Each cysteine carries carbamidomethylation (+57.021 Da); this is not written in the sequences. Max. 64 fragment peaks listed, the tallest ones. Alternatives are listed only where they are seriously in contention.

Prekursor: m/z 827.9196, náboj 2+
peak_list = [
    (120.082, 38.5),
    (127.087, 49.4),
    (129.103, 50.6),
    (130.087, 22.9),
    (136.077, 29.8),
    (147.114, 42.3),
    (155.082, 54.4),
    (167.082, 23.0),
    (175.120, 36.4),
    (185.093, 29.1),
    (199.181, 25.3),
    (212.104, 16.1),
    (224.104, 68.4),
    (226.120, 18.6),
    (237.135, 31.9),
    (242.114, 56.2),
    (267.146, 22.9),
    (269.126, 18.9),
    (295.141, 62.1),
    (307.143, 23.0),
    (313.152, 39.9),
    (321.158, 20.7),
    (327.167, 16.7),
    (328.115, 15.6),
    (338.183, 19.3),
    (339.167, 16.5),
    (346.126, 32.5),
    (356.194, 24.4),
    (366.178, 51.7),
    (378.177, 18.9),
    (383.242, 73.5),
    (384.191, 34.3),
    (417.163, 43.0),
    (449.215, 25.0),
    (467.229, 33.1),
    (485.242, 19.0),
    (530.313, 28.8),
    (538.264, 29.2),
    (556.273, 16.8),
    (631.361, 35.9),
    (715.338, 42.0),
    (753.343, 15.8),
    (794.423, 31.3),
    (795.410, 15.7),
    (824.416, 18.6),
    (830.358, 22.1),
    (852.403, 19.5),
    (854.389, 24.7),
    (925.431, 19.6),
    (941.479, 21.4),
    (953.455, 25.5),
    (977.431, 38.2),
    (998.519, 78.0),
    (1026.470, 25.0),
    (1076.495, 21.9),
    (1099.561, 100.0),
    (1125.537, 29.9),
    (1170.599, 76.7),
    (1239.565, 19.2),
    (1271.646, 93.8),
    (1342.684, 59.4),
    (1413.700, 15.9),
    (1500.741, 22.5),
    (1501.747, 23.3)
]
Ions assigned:
147.114 → y1 +K
383.242 → y3 +HV
530.313 → y4 +F
631.361 → y5 +T
794.423 → y6 +Y
941.479 → y7 +F
998.519 → y8 +G
1099.561 → y9 +T
1170.599 → y10 +A
1271.646 → y11 +T
1342.684 → y12 +A
1413.700 → y13 +A
1500.741 → y14 +S
155.082 → b2 +GP
242.114 → b3 +S
313.152 → b4 +A
384.191 → b5 +A
485.242 → b6 +T
556.273 → b7 +A
1125.537 → b12
129.103 → y1-18
130.087 → y1-17
224.104 → b3-18
295.141 → b4-18
366.178 → b5-18
467.229 → b6-18
538.264 → b7-18
127.087 → a2
356.194 → a5
167.082 → internal PS-18
185.093 → internal PS
237.135 → internal HV
327.167 → internal PSAA
120.082 → imm. F
136.077 → imm. Y
1501.747 → y14 isotope
Candidates: {"GPSAATATGFYTFHVK": "99%"}
Share of listed intensity explained: 70%; Residues whose order the peaks leave open: G1-P2, H14-V15

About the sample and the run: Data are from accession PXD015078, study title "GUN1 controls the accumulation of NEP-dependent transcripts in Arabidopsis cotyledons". Sample species: Arabidopsis thaliana. The sample: strain: Col-0; genotype: wild type; material: seedlings (cotyledons); treatment: lincomycin; time: 6 days after sowing; extract: soluble protein fraction. Peptides were generated by digestion with trypsin. The data come from Q Exactive.